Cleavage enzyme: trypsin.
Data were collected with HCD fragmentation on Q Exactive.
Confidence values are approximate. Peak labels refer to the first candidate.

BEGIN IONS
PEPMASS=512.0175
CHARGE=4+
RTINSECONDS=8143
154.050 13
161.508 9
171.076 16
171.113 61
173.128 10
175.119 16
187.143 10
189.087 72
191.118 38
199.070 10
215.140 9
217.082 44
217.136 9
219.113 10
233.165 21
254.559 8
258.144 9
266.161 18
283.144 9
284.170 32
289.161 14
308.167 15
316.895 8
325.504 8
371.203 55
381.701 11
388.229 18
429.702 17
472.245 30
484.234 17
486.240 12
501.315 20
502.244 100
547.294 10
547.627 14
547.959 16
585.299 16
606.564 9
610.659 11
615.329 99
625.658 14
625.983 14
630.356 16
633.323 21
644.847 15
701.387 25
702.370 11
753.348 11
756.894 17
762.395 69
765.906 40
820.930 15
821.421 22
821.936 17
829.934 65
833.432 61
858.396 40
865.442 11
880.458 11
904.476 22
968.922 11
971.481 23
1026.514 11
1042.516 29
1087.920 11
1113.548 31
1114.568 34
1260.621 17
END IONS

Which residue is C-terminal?
K = lysine.

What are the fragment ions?
284.170 = y2 +HK; 371.203 = y3 +S; 502.244 = y4 +M; 615.329 = y5 +I; 308.167 = y5^2; 762.395 = y6 +F; 381.701 = y6^2; 833.432 = y7 +A; 904.476 = y8 +A; 644.847 = y11^2 +RDL; 701.387 = y12^2 +L; 765.906 = y13^2 +E; 829.934 = y14^2 +Q; 625.658 = y16^3 +SE; 171.113 = b2 +GL; 258.144 = b3 +S; 266.161 = y2-H2O; 484.234 = y4-H2O; 1114.568 = y10-H2O; 756.894 = y13-H2O^2; 820.930 = y14-H2O^2; 821.421 = y14-NH3^2; 633.323 = b12-H2O^2; 189.087 = internal SE-CO; 191.118 = internal AF-CO; 199.070 = internal SE-H2O; 217.082 = internal SE; 219.113 = internal AF

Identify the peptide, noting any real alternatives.
GLSEQELRDLAAFIMSHK [very high, 99%]

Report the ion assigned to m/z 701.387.
The signal at m/z 701.387 is annotated y12^2: the last 12 residues (LRDLAAFIMSHK), charge 2+.